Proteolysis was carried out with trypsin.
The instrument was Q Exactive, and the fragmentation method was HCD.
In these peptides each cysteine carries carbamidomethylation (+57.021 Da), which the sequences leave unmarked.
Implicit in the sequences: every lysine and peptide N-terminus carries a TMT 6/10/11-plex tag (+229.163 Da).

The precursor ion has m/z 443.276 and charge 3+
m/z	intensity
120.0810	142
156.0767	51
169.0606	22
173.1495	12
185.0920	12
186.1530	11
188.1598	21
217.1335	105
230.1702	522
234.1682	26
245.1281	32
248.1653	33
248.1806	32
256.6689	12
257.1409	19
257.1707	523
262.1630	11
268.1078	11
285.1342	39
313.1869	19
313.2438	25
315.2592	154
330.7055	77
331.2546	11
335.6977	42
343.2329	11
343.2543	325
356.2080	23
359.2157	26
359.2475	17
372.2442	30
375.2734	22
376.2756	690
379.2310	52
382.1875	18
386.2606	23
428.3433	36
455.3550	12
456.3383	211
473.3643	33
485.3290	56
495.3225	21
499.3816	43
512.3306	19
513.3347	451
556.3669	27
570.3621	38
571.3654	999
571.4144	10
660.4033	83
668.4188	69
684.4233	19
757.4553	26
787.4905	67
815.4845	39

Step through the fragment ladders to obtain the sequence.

Taking the precursor at m/z 443.276 with its charge of 3+, we get a neutral mass of 1326.806 Da.

y series, read from the C-terminus, beginning at water plus a proton (19.018):
y1 376.2756: +357.2578 = K(+229.16)
y2 513.3347: +137.0591 = H
y3 660.4033: +147.0686 = F
y4 757.4553: +97.0520 = P
From the final y ion to the whole peptide (MH+): 570.36 = unidentified residues

b ladder, starting at 1.007 for a proton, read from the N-terminus:
b1 343.2543: +342.2470 = L/I with the terminal +229.16
b2 456.3383: +113.0840 = L/I
b3 571.3654: +115.0271 = D
b4 668.4188: +97.0534 = P
b5 815.4845: +147.0657 = F
Spacing between the final b ion and MH+ minus water: 494.32 = a gap that fits H + K(+229.16) (order open)

With a calculated mass of 1326.807 Da, LIDPFHK is the matched peptide. The steps do not tell L from I, so the letters chosen there are not shown by the ladders.

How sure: 0.99
Peak annotations:
y1	376.2756
y2	513.3347
y2^2+	257.1707
y3	660.4033
y3^2+	330.7055
y4	757.4553
y4^2+	379.2310
b1	343.2543
b2	456.3383
b3	571.3654
b4	668.4188
b5	815.4845
y1-17	359.2475
y2-18	495.3225
a1	315.2592
a2	428.3433
a5	787.4905
int. PF-28	217.1335
int. PF	245.1281
int. FH-28	257.1409
int. FH	285.1342
int. PFH	382.1875
Imm-F	120.0810
intact tag	230.1702